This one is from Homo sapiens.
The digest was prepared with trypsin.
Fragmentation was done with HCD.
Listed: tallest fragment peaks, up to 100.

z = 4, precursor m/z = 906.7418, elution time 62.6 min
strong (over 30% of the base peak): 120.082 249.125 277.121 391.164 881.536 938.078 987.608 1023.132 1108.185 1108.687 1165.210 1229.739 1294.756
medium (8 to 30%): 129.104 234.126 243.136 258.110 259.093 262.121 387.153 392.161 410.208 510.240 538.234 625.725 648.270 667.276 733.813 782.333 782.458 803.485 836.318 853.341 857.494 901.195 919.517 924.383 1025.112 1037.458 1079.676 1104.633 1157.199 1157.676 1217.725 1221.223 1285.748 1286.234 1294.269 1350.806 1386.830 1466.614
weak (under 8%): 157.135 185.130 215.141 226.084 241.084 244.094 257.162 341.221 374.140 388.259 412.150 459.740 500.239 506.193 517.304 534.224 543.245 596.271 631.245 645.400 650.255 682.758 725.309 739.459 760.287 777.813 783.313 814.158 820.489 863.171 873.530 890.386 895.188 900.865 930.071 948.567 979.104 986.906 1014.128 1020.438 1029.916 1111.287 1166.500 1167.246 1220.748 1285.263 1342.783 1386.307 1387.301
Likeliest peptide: FENFEDAALEENGLAVIGVFLKLGKHHKELQK
Reliability: 99%
Other possibilities: none
Mods: none
Elemental formula: C166H259N43O48
Explained intensity: 75%
Protein match: Carbonic anhydrase 5B, mitochondrial (CA5B, Q9Y2D0)
Fragment annotation: imm. F at 120.082 | y1-H2O at 129.104 | int. AL-CO at 157.135 | int. AL at 185.130 | int. LE-CO at 215.141 | int. EN-H2O at 226.084 | int. NF-CO at 234.126 | int. EE-H2O at 241.084 | int. LE at 243.136 | int. EN at 244.094 | a2 at 249.125 | y2-H2O at 257.162 | int. DAA at 258.110 | int. EE at 259.093 | int. NF at 262.121 | b2 at 277.121 | int. GLAV at 341.221 | b3-NH3 at 374.140 | int. EDAA at 387.153 | y3 at 388.259 | b3 at 391.164 | int. NFED at 506.193 | a4 at 510.240 | y4 at 517.304 | b4 at 538.234 | y16 3+ at 625.725 | y5 at 645.400 | b5-NH3 at 650.255 | b5 at 667.276 | y6 at 782.458 | y13 2+ at 803.485 | b7-NH3 at 836.318 | b7 at 853.341 | y23 3+ at 863.171 | y15 2+ at 881.536 | y24 3+ at 900.865 | y24 3+ isotope at 901.195 | y7 at 919.517 | b8 at 924.383 | y16 2+ at 938.078 | y17-NH3 2+ at 979.104 | y17 2+ at 987.608 | y18-H2O 2+ at 1014.128 | b9-NH3 at 1020.438 | y18 2+ at 1023.132 | b9 at 1037.458 | y19 2+ at 1079.676 | y9 at 1104.633 | y20 2+ at 1108.185 | y20 2+ isotope at 1108.687 | y21 2+ at 1165.210 | b10 at 1166.500 | y10 at 1217.725 | y22-NH3 2+ at 1221.223 | y22 2+ at 1229.739 | y23-H2O 2+ at 1285.263 | y23-NH3 2+ at 1285.748 | y24 2+ at 1350.806 | y25 2+ at 1386.307 | b13 at 1466.614